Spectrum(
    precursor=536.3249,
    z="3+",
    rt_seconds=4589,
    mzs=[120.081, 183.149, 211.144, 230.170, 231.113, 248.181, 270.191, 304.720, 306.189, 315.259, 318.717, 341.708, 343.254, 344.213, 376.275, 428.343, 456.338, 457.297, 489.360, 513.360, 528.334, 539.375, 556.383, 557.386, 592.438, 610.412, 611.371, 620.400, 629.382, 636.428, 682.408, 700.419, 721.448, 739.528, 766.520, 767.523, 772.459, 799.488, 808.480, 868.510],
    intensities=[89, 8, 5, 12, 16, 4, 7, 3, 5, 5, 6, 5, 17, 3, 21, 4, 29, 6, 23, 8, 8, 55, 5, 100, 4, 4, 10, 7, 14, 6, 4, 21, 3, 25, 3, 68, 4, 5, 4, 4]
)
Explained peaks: y1 +K(+229.16) = 376.275, y2 +L = 489.360, y3 +M = 620.400, y4 +T = 721.448, y5 +S = 808.480, b1 +(+229.16)-N = 344.213, b2 +L = 457.297, b3 +A = 528.334, b4 +T = 629.382, b5 +A = 700.419, b6 +V = 799.488, b4-18 = 611.371, b5-18 = 682.408, b7-18 = 868.510, whole tag = 230.170
Best candidate: (+229.16)-NLATAVSTMLK(+229.16) (confidence 99%)
Chemical formula: C65[13C]8H129N15[15N]2O20S; Calculated monoisotopic mass: 1605.9530 Da; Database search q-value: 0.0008; Order not fixed by the main ion series: none

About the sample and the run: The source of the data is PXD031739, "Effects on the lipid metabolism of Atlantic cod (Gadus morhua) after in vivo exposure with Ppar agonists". The specimen is from Gadus morhua. Conditions of this sample: material: liver. Enzyme: trypsin. Instrument: Q Exactive; fragmentation: HCD.